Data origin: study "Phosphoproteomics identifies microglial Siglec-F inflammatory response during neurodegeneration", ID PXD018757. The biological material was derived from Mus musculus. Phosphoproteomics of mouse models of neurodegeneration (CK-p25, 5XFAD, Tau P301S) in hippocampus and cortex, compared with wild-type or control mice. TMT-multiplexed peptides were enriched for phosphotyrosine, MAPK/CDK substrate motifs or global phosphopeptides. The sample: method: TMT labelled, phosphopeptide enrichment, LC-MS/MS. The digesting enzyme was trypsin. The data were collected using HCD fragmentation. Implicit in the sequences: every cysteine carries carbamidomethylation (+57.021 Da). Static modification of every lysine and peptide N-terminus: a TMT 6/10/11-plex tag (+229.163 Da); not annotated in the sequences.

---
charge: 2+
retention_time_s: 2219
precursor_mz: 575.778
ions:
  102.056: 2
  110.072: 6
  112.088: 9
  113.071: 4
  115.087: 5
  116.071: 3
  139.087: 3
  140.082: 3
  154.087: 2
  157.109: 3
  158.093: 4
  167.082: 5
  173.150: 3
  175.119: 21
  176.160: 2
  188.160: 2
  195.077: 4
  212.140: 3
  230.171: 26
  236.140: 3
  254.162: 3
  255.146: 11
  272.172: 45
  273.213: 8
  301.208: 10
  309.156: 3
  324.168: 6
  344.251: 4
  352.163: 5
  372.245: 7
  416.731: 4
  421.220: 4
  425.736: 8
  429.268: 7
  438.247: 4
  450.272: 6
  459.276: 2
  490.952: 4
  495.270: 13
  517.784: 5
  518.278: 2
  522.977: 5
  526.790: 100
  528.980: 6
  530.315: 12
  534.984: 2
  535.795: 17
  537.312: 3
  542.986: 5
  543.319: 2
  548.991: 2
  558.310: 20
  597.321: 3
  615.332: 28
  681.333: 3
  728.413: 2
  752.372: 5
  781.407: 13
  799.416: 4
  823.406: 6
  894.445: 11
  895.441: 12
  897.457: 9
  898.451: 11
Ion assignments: 526.790: precursor-H3PO4^2, 272.172: y2, 615.332: b5, 230.171: tag ion, 175.119: y1, 558.310: b4, 781.407: b7-H3PO4, 495.270: y5-H3PO4, 530.315: a4, 255.146: y2-NH3, 301.208: b1, 112.088: imm R-NH3, 273.213: a1, 372.245: b2, 429.268: b3, 752.372: y8-H3PO4, 158.093: y1-NH3, 438.247: y4-H3PO4, 344.251: a2, 681.333: y7-H3PO4, 157.109: y1-H2O, 254.162: y2-H2O, 597.321: b5-H2O, 102.056: imm E
Likeliest peptide: AAGEGPS[+79.9663]PR - 99%
PTMs: phosphorylation on S7 | Calculated mass: 1149.5382 Da | Backbone bonds with an ion: 7 of 8 | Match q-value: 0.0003 | Protein match: Biotin--protein ligase (Hlcs, Q920N2) | Residues the ladder does not order: P6-S7